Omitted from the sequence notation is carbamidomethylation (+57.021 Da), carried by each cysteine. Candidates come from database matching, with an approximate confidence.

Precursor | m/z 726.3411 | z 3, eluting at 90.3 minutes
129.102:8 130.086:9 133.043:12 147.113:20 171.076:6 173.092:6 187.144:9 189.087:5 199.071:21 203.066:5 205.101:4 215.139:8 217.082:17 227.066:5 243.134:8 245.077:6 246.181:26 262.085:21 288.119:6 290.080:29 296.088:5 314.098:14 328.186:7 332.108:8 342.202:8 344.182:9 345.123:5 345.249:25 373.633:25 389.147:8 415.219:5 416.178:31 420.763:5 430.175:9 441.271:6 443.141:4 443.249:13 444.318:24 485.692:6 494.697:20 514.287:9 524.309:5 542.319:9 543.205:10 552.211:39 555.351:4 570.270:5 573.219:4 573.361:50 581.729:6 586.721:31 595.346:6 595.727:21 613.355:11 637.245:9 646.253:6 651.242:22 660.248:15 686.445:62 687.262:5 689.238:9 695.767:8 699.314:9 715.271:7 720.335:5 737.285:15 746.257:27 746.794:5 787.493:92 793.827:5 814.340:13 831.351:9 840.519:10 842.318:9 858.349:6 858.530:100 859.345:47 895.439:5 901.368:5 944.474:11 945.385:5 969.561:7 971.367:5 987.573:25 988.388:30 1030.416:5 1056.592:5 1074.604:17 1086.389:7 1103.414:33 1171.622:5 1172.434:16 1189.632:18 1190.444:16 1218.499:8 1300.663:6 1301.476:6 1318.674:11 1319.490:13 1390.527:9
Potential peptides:
* CEVM(diox)HGIEDSEATLEVVVK | 90%
Theoretical neutral mass: 2176.0028 Da
Bond coverage: 16 of 18
Source protein: Aggrecan core protein (ACAN, P16112)
Residues: 133-151
Organism: Homo sapiens
Residues the ladder does not order: C1-E2, M4-H5
Labelled peaks: 147.11 y1; 246.18 y2; 345.25 y3; 444.32 y4; 573.36 y5; 686.45 y6; 787.49 y7; 858.53 y8; 987.57 y9; 1074.60 y10; 1189.63 y11; 1318.67 y12; 944.47 y17^2; 290.08 b2; 389.15 b3; 689.24 b5; 345.12 b5^2; 746.26 b6; 373.63 b6^2; 859.35 b7; 430.18 b7^2; 988.39 b8; 494.70 b8^2; 1103.41 b9; 552.21 b9^2; 1190.44 b10; 595.73 b10^2; 1319.49 b11; 660.25 b11^2; 1390.53 b12; 695.77 b12^2; 129.10 y1-H2O; 130.09 y1-NH3; 555.35 y5-H2O; 840.52 y8-H2O; 420.76 y8-H2O^2; 969.56 y9-H2O; 1056.59 y10-H2O; 1171.62 y11-H2O; 1300.66 y12-H2O; 485.69 b8-H2O^2; 543.21 b9-H2O^2; 1172.43 b10-H2O; 586.72 b10-H2O^2; 1301.48 b11-H2O; 651.24 b11-H2O^2; 737.29 b13-H2O^2; 793.83 b14-H2O^2; 858.35 b15-H2O^2; 133.04 a1; 262.09 a2; 831.35 a7; 720.34 precursor-H2O^3; 173.09 internal-AT; 187.14 internal-TL-CO; 189.09 internal-SE-CO; 199.07 internal-SE-H2O; 203.07 internal-DS; 215.14 internal-TL; 217.08 internal-SE; 227.07 internal-ED-H2O; 243.13 internal-IE; 245.08 internal-ED; 288.12 internal-SEA; 314.10 internal-EDS-H2O; 328.19 internal-EVV; 332.11 internal-EDS; 342.20 internal-LEV; 344.18 internal-TLE; 415.22 internal-EATL; 441.27 internal-LEVV; 443.25 internal-TLEV

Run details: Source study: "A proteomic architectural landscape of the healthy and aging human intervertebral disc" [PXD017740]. This one is from Homo sapiens. Sample conditions: material: intervertebral disc; extract: 4M guanidine hydrochloride extract, tryptic peptides; fraction: high pH reversed-phase fraction 2. Proteins were cut into peptides with trypsin. Recorded with HCD fragmentation (instrument: Orbitrap Fusion Lumos).